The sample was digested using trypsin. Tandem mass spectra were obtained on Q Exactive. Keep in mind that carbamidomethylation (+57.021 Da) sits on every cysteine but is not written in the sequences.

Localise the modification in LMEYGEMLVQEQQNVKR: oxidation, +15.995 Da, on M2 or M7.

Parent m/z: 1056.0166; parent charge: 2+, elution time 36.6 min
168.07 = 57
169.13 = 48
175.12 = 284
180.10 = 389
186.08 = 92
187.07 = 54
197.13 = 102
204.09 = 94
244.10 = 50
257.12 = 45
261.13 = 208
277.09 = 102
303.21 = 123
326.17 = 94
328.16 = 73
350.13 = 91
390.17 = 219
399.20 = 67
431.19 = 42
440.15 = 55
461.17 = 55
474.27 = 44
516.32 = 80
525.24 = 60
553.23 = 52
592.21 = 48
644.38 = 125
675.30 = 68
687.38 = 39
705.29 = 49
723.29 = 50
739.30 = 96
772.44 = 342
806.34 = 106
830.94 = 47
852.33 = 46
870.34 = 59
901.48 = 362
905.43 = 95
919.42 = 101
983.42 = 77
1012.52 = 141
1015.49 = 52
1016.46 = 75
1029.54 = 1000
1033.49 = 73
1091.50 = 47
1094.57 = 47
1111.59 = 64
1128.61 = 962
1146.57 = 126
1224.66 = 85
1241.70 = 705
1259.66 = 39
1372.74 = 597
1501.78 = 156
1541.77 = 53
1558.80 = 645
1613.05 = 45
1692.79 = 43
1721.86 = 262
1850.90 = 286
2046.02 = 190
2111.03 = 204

It sits on M2: LM[+15.9949]EYGEMLVQEQQNVKR. Putting the modification on M2 matches y(11) at 1372.74, y(13) at 1558.80 and y(15) at 1850.90; putting it on M7 does not.

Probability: 99%
Fragment assignments: 175.12 -> y(1), 187.07 -> internal GE, 197.13 -> b(2)-CH4SO, 257.12 -> internal QQ, 261.13 -> b(2), 277.09 -> internal M[+15.9949]E, 303.21 -> y(2), 326.17 -> b(3)-CH4SO, 350.13 -> internal EYG, 390.17 -> b(3), 431.19 -> internal GEML, 440.15 -> internal M[+15.9949]EY, 516.32 -> y(4), 525.24 -> a(4), 553.23 -> b(4), 644.38 -> y(5), 675.30 -> b(6)-CH4SO, 739.30 -> b(6), 772.44 -> y(6), 806.34 -> b(7)-CH4SO, 852.33 -> b(7)-H2O, 870.34 -> b(7), 901.48 -> y(7), 919.42 -> b(8)-CH4SO, 983.42 -> b(8), 1012.52 -> y(8)-NH3, 1029.54 -> y(8), 1111.59 -> y(9)-NH3, 1128.61 -> y(9), 1224.66 -> y(10)-NH3, 1241.70 -> y(10), 1372.74 -> y(11), 1501.78 -> y(12), 1541.77 -> y(13)-NH3, 1558.80 -> y(13), 1721.86 -> y(14), 1850.90 -> y(15), 2111.03 -> prec